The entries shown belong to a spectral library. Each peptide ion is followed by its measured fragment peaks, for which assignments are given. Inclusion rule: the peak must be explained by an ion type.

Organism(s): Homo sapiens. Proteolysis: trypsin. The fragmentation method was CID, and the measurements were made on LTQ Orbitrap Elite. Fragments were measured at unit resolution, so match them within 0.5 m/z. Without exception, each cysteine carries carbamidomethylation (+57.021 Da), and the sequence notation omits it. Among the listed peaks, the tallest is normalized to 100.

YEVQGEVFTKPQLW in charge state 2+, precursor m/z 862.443
293.1|13 [b2], 392.2|9 [b3], 543.3|51 [y4], 544.3|13 [y4 13C], 653.3|9 [y5-H2O],
671.5|46 [y5], 672.4|24 [y5 13C], 689.3|15 [b6-NH3], 706.4|26 [b6], 707.5|12 [b6 13C],
760.6|42 [b13(2+)], 772.4|71 [y6], 773.6|28 [y6 13C], 805.4|74 [b7], 806.5|14 [b7 13C],
919.5|100 [y7], 920.6|59 [y7 13C], 952.4|23 [b8], 953.5|9 [b8 13C], 1018.6|60 [y8],
1019.6|22 [y8 13C], 1181.5|61 [b10], 1182.6|25 [b10 13C], 1204.6|35 [y10], 1205.7|33 [y10 13C],
1332.8|20 [y11], 1333.7|11 [y11 13C], 1406.8|10 [b12], 1407.6|9 [b12 13C]
Posterior probability: 99%